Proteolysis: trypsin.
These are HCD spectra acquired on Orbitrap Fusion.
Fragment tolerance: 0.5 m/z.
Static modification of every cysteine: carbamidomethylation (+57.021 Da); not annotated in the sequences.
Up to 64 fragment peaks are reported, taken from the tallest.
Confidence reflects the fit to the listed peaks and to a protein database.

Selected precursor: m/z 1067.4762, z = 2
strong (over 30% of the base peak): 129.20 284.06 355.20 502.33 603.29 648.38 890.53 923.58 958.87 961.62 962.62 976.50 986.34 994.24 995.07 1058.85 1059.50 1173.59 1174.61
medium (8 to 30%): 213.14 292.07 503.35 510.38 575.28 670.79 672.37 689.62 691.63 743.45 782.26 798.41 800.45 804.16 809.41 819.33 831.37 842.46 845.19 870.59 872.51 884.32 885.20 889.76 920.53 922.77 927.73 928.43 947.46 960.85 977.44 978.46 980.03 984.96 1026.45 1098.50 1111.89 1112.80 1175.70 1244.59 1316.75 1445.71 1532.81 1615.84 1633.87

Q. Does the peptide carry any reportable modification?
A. No, nothing to report.

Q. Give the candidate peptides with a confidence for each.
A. YKGPEDEAAPEKTDTPDAAE, probability 99%

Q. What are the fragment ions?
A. 502.33 y(5), 603.29 y(6), 947.46 y(9), 1173.59 y(11), 1244.59 y(12), 845.19 y(16)++, 986.34 y(19)++, 292.07 b(2), 575.28 b(5), 890.53 b(8), 961.62 b(9), 958.87 b(18)++, 994.24 b(19)++, 672.37 b(6)-H2O, 872.51 b(8)-H2O, 1615.84 b(15)-NH3, 819.33 y(8) or b(7), 1058.85 parent-H2O++, 503.35 y(5) M+1, 1174.61 y(11) M+1